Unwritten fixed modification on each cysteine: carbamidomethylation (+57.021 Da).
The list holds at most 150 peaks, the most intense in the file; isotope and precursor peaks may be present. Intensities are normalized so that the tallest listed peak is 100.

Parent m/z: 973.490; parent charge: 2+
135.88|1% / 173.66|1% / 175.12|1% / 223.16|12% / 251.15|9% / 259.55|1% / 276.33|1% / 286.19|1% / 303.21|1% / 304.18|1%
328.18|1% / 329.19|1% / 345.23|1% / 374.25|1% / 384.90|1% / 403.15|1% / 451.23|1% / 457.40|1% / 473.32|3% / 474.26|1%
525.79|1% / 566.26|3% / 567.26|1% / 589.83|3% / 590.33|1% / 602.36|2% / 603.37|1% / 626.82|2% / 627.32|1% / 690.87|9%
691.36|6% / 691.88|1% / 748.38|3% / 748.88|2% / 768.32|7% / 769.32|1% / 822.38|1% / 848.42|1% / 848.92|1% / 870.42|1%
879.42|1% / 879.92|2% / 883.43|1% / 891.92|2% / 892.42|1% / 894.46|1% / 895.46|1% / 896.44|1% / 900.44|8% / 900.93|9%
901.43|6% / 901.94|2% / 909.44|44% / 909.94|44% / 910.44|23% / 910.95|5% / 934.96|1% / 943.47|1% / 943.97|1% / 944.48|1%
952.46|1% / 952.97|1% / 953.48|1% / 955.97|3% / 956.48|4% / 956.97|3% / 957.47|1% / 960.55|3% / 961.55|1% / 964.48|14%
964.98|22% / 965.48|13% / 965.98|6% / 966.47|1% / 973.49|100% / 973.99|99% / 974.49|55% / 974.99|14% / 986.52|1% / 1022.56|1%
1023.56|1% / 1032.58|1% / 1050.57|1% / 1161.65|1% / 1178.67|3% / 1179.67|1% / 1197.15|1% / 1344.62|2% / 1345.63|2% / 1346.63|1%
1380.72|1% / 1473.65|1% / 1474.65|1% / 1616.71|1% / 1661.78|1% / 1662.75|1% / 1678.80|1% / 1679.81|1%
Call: HIAEDSDRKYEEVARK (secure)
PTMs: none; Calculated monoisotopic mass: 1944.9654 Da; Matched intensity: 72%; Bonds covered: 11 of 15; Organism: Homo sapiens; Measured neutral mass: 1944.965 Da
Peaks accounted for:
  973.49 p++
  973.99 p++ M+1
  974.49 p++ M+2
  964.98 p-NH3++
  974.99 p++ M+3
  964.48 p-H2O++
  965.48 p-NH3++ M+1
  223.16 a2
  251.15 b2
  900.93 b15++ M+1
  690.87 y11++
  900.44 b15++
  768.32 b7
  965.98 p-NH3++ M+2
  901.43 b15++ M+2
  1178.67 y9
  748.38 y12++
  589.83 y9++
  566.26 b5
  473.32 y4
  602.36 y5
  748.88 y12++ M+1
  891.92 b15-NH3++
  1344.62 b11
  901.94 b15++ M+3
  1345.63 b11 M+1
  590.33 y9++ M+1
  304.18 b3-H2O
  1380.72 y11
  303.21 y2
  1473.65 b12
  451.23 b4
  769.32 b7 M+1
  567.26 b5 M+1
  894.46 y7
  1678.80 y14-NH3
  1474.65 b12 M+1
  892.42 b15-NH3++ M+1
  1023.56 y8 M+1
  1679.81 y14-NH3 M+1
  1022.56 y8
  848.42 y14++
  822.38 b14++
  896.44 y15-NH3++
  1179.67 y9 M+1
  603.37 y5 M+1
  848.92 y14++ M+1
  1346.63 b11 M+2
  286.19 y2-NH3
  374.25 y3

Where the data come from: This sample is of Homo sapiens origin. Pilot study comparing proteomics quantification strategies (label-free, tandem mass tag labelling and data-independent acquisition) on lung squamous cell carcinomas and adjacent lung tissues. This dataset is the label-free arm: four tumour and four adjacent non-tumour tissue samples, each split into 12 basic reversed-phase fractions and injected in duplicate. The sample: material: lung tissue; clinical group: adjacent non-tumor lung; method: label-free LC-MS/MS, Q Exactive, basic reversed-phase fractionation; fraction: bRPLC fraction 12. enzyme=trypsin. The experiment used HCD for fragmentation.